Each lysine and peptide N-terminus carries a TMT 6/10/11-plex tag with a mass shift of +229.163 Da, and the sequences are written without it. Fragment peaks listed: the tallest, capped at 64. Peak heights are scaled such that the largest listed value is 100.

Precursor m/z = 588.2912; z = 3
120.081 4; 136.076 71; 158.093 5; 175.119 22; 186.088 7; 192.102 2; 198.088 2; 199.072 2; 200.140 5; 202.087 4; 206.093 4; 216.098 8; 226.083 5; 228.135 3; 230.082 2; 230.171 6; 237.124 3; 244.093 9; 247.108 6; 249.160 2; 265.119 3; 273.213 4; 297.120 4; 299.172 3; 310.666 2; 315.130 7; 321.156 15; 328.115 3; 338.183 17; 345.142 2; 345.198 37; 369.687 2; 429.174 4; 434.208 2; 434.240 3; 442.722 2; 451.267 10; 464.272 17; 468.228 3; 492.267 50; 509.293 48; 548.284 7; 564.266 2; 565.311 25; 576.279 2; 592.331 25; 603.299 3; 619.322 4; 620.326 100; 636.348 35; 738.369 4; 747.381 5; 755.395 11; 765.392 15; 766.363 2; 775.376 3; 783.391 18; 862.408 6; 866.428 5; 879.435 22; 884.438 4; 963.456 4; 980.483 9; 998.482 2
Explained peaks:
y1 +R 175.12
y2 +Y 338.18
y3 +I 451.27
y4 +N 565.31
y5 +A 636.35
y6 +E 765.39
y7 +N 879.44
y8 +T 980.48
b1 +D 345.20
b2 +F 492.27
b3 +Q 620.33
b4 +Y 783.39
b5 +T 884.44
b6 +N 998.48
y1-NH3 158.09
y2-NH3 321.16
y3-NH3 434.24
y4-NH3 548.28
y5-NH3 619.32
y6-H2O 747.38
y7-NH3 862.41
y8-NH3 963.46
b3-NH3 603.30
b4-NH3 766.36
b5-H2O 866.43
a2 464.27
a3 592.33
a4 755.40
internal AN 186.09
internal TN-H2O 198.09
internal NI-CO 200.14
internal TN 216.10
internal NE-H2O 226.08
internal NI 228.14
internal YT-CO 237.12
internal NE 244.09
internal YT-H2O 247.11
internal YT 265.12
internal NEA-H2O 297.12
internal ANI 299.17
internal NEA 315.13
internal TNE 345.14
internal NEAN 429.17
imm. F 120.08
imm. Y 136.08
intact tag 230.17
Ranked matches:
1) DFQYTNEANIYR (confidence 99%)
Modified residues: only the fixed ones | Chemical formula: C76[13C]4H116N19[15N]O25 | Calculated monoisotopic mass: 1761.8525 Da | Precursor mass error: -0.4 ppm | Matched intensity: 87% | Bond coverage: 11 of 11 | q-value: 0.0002 | Protein: Bent, isoform F (bt, D1YSG0) | Location: 8785-8796 | Protein's organism: Drosophila melanogaster | Neutral mass: 1761.852 Da | Order taken from the database: none

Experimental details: The material is from Drosophila melanogaster. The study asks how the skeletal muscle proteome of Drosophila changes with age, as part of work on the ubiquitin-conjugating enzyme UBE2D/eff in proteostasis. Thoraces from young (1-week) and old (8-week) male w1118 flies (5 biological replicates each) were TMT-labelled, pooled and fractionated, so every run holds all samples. Experimental condition: run type: fraction series; strain: w1118; material: thorax (skeletal muscle), male; mixed conditions: age 1 week and 8 weeks; fraction: 10. Digest: trypsin. Acquisition: HCD on Orbitrap Fusion.